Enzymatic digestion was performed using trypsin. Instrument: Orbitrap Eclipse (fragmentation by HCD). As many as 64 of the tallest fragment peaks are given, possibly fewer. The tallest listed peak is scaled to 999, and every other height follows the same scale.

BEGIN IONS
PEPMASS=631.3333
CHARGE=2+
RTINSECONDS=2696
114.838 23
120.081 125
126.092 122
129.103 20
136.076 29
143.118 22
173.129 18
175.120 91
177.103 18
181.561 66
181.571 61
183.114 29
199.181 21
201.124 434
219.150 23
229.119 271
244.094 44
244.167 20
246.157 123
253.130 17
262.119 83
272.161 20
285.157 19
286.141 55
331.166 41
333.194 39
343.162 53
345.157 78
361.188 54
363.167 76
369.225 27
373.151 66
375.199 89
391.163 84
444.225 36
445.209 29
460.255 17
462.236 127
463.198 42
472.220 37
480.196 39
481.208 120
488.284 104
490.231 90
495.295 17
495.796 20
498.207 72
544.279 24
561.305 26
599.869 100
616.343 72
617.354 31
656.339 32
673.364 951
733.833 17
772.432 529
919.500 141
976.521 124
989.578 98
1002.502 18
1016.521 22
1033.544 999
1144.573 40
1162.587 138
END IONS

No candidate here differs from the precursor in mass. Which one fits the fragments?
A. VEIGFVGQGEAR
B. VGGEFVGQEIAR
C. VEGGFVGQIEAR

Choose C, VEGGFVGQIEAR.

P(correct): 0.99
Fragment ions: y1 175.120; y2 246.157; y3 375.199; y4 488.284; y5 616.343; y6 673.364; y7 772.432; y8 919.500; y8++ 460.255; y9 976.521; y10 1033.544; y11 1162.587; b2 229.119; b3 286.141; b4 343.162; b5 490.231; y6-NH3 656.339; y11-H2O 1144.573; b5-H2O 472.220; a2 201.124; a5 462.236; internal-EGG 244.094; internal-GGF 262.119; internal-VGQ 285.157; internal-GGFV 361.188; internal-EGGF 391.163; F immonium 120.081